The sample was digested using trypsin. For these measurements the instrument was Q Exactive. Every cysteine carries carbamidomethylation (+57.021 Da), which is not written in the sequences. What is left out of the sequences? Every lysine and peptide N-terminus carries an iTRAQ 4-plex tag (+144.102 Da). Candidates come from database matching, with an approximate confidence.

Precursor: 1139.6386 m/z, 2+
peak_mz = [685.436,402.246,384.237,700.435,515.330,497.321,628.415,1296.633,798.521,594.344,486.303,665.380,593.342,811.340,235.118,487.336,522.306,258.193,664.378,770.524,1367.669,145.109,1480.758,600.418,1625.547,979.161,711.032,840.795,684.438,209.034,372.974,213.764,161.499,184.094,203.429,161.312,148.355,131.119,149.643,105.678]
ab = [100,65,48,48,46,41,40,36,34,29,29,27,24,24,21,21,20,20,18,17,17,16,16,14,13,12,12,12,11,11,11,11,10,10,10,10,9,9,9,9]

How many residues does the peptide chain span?
Peptide length = 20 residues.

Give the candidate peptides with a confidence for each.
IGSLLGLLAPHSCDTLPTIR
Assignment confidence: 0.99
Alternative assignments: none in contention

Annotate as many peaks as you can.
{"y4": 486.303, "y6": 700.435, "y11": 1296.633, "y12": 1367.669, "y13": 1480.758, "b1": 258.193, "b3": 402.246, "b4": 515.330, "b5": 628.415, "b6": 685.436, "b7": 798.521, "b3-H2O": 384.237, "b4-H2O": 497.321, "a4": 487.336, "a5": 600.418, "a7": 770.524, "internal PH": 235.118, "tag ion": 145.109}